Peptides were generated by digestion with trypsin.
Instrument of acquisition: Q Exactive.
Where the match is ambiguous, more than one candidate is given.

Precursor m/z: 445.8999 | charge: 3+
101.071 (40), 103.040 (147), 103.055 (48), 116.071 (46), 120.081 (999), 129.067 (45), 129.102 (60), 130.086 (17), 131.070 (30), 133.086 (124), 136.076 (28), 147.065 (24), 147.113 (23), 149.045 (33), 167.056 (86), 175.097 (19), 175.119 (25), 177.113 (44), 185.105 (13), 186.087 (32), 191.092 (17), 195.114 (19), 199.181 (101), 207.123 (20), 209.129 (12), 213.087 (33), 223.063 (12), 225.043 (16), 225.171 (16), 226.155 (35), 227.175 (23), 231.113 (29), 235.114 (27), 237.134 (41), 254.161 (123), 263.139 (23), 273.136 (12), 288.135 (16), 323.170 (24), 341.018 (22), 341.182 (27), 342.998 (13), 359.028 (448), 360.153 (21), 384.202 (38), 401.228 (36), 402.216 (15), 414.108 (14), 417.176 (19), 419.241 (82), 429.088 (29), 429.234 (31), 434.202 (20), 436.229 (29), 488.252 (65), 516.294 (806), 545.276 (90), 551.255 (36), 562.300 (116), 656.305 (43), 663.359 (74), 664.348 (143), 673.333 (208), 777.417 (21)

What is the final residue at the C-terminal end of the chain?
Proline [P].

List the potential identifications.
  KPDFGQFPRFP | 0.99

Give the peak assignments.
y1 (116.071), y2 (263.139), y3 (419.241), y4 (516.294), y5 (663.359), b2 (226.155), b3 (341.182), b4 (488.252), b5 (545.276), b6 (673.333), y3-H2O (401.228), y3-NH3 (402.216), b2-NH3 (209.129), b3-H2O (323.170), b6-NH3 (656.305), internal GQ (186.087), internal PD (213.087), internal PR (254.161), internal PDFG (417.176), immonium Q (101.071), immonium F (120.081)

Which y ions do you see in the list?
y1, y2, y3, y4 and y5.

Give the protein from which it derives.
1,4-dihydroxy-2-naphthoyl-CoA synthase (menB, P23966), residues 261 to 271.